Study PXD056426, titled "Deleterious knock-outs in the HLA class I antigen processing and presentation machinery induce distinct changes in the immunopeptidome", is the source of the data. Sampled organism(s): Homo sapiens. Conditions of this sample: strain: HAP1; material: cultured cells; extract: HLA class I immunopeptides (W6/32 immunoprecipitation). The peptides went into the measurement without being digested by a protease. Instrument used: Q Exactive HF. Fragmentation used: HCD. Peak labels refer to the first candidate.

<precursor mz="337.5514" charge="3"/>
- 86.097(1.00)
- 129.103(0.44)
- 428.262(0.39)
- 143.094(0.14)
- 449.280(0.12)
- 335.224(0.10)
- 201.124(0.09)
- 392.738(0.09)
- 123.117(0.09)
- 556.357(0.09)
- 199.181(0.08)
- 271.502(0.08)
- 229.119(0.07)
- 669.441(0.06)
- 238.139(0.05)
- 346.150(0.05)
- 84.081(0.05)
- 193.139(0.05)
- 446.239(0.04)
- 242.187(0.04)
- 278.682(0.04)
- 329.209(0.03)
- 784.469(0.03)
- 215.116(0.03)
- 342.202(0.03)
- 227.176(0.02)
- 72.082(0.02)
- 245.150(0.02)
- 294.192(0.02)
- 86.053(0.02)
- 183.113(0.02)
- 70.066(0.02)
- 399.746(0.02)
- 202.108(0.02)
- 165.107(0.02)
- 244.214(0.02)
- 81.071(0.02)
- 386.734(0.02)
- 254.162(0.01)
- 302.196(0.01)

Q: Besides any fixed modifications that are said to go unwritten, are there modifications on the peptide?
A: Nope.

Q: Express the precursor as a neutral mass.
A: 1009.632 Da. Working: subtract the proton mass 1.00728 from the m/z, then multiply by 3.

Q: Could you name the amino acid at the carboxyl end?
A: The residue is valine (V).

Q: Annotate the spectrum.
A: [(428.262, "y4"), (556.357, "y5"), (278.682, "y5 2+"), (669.441, "y6"), (335.224, "y6 2+"), (784.469, "y7"), (392.738, "y7 2+"), (449.280, "y8 2+"), (227.176, "b2"), (342.202, "b3"), (199.181, "a2"), (201.124, "internal-LD-CO"), (229.119, "internal-LD"), (242.187, "internal-LK"), (254.162, "internal-PR"), (70.066, "imm. P"), (72.082, "imm. V"), (84.081, "imm. K-NH3"), (86.097, "imm. L/I")]

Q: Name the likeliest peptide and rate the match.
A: ILDLKPRGV
Match confidence: 99%

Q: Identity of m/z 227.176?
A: m/z 227.176 is b2: the first 2 residues (IL), charge 1+.

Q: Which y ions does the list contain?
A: y4, y5, y6, y7 and y8.